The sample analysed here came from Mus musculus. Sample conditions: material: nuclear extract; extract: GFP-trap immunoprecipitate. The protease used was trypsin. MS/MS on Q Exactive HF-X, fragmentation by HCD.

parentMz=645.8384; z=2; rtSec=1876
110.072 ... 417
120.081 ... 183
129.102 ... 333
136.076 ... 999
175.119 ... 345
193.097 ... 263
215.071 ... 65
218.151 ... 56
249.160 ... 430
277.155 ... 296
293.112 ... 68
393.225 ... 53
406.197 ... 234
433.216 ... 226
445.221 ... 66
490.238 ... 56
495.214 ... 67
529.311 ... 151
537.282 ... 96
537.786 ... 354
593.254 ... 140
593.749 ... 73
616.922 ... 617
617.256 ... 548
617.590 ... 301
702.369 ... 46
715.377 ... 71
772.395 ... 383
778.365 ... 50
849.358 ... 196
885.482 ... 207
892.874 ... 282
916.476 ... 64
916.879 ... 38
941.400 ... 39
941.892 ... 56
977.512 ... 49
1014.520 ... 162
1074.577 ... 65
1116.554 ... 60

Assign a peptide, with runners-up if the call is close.
* LYELGGEPERK | confident

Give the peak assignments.
mz,ion
529.31,y(4)
715.38,y(6)
772.40,y(7)
885.48,y(8)
1014.52,y(9)
277.16,b(2)
406.20,b(3)
129.10,y(1)-H2O
249.16,a(2)
136.08,immonium Y

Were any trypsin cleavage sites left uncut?
The enzyme failed to cut after R10, giving a count of 1.